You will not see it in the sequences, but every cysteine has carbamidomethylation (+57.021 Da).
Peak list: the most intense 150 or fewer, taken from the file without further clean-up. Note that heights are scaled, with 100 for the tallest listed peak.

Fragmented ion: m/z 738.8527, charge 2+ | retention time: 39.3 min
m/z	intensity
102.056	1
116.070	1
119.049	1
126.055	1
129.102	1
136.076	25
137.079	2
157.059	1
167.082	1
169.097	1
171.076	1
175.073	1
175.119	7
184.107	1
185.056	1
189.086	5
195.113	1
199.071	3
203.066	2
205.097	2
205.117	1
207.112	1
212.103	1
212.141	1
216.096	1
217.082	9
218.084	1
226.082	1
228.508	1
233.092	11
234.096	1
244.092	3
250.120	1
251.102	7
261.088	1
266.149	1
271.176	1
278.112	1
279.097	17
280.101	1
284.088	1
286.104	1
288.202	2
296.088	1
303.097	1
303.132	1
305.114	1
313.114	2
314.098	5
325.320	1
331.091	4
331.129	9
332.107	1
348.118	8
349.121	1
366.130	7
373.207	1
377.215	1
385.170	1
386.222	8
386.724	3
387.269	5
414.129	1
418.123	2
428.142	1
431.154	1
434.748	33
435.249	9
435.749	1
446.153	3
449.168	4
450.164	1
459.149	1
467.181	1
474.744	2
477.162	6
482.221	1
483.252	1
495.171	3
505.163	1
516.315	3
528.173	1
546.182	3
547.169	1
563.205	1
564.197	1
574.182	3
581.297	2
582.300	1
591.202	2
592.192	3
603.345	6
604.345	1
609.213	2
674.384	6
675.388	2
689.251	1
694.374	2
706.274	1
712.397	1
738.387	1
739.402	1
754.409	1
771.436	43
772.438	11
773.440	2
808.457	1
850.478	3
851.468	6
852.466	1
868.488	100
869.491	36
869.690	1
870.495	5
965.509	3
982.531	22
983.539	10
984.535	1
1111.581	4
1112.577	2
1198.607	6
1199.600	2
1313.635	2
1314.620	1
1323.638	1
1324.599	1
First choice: YDSENPPASEVLR
ID confidence: 99%
Theoretical neutral mass: 1475.6892 Da | Precursor mass error: +1.1 ppm | Backbone bonds with an ion: 12 of 12 | Source protein: Serum paraoxonase/arylesterase 1 (PON1, P27169) | Taxon: Homo sapiens
Fragment assignments:
m/z 102.056: Imm-E
m/z 136.076: Imm-Y
m/z 137.079: Imm-Y isotope
m/z 169.097: int PA
m/z 175.073: int DS-CO
m/z 175.119: y1
m/z 184.107: int NP-CO
m/z 185.056: int DS-H2O
m/z 189.086: int SE-CO
m/z 195.113: int PP
m/z 199.071: int SE-H2O
m/z 203.066: int DS
m/z 212.103: int NP
m/z 216.096: int EN-CO
m/z 217.082: int SE
m/z 218.084: int SE isotope
m/z 226.082: int EN-H2O
m/z 244.092: int EN
m/z 251.102: a2
m/z 261.088: b2-H2O
m/z 266.149: int PPA
m/z 271.176: y2-NH3
m/z 279.097: b2
m/z 280.101: b2 isotope
m/z 288.202: y2
m/z 314.098: int DSE-H2O
m/z 332.107: int DSE
m/z 348.118: b3-H2O
m/z 349.121: b3-H2O isotope
m/z 366.130: b3
m/z 377.215: y7-H2O++
m/z 385.170: int PASE
m/z 386.222: y7++
m/z 386.724: y7++ isotope
m/z 387.269: y3
m/z 434.748: y8++
m/z 435.249: y8++ isotope
m/z 435.749: y8++ 2nd isotope
m/z 446.153: int DSEN
m/z 467.181: a4
m/z 477.162: b4-H2O
m/z 482.221: int PPASE
m/z 483.252: y9-NH3++
m/z 495.171: b4
m/z 516.315: y4
m/z 591.202: b5-H2O
m/z 592.192: b5-NH3
m/z 603.345: y5
m/z 604.345: y5 isotope
m/z 609.213: b5
m/z 674.384: y6
m/z 675.388: y6 isotope
m/z 706.274: b6
m/z 754.409: y7-NH3
m/z 771.436: y7
m/z 772.438: y7 isotope
m/z 773.440: y7 2nd isotope
m/z 850.478: y8-H2O
m/z 851.468: y8-NH3
m/z 852.466: y8-NH3 isotope
m/z 868.488: y8
m/z 869.491: y8 isotope
m/z 870.495: y8 2nd isotope
m/z 965.509: y9-NH3
m/z 982.531: y9
m/z 983.539: y9 isotope
m/z 984.535: y9 2nd isotope
m/z 1111.581: y10
m/z 1112.577: y10 isotope
m/z 1198.607: y11
m/z 1199.600: y11 isotope
m/z 1313.635: y12

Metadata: Species: Homo sapiens. Recorded for this sample: material: liver tissue; method: LC-MS/MS, Q Exactive HF. Fragmentation mode: HCD.